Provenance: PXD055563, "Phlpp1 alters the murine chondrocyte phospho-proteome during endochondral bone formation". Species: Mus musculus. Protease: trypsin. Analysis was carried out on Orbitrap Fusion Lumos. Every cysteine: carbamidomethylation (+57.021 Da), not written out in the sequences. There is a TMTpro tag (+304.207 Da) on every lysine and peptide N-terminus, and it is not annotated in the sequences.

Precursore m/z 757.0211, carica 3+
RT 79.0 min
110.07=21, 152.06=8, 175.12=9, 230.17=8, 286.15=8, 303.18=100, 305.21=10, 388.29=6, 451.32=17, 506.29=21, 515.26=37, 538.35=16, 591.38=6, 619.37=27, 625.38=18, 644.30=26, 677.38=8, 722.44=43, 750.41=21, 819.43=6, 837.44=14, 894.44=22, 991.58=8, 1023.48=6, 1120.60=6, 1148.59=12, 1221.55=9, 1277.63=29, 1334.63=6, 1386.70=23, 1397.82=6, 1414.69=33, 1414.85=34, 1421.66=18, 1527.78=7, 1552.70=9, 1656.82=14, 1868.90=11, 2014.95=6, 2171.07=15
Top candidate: NSLMSLS[+79.9663]EEHLEPDQR (high)
Elemental formula: C85[13C]7H151N24[15N]2O36PS; Monoisotopic mass: 2268.0418 Da; Precursor mass error: -0.2 ppm; Matched intensity: 68%; Cleavages seen: 10 of 15; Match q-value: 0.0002; Protein: A-kinase anchor protein 13 (Akap13, E9Q394); Organism: Mus musculus; Order taken from the database: N1-S2, L6-E8, H10-L11, P13-D14
Peaks accounted for:
303.18,y2
515.26,y4
1414.69,b10-98
1277.63,b9-98
619.37,b3
644.30,y5
894.44,y7
110.07,imm H
750.41,b4
506.29,b2
1421.66,y12-98
837.44,b5
1656.82,b12-98
1148.59,b8-98
1868.90,b14-98
305.21,cleaved tag
1552.70,y13-98
175.12,y1
1221.55,y10-98
286.15,y2-17
1527.78,b11-98
1023.48,y8
1334.63,y11-98
591.38,a3
819.43,b5-18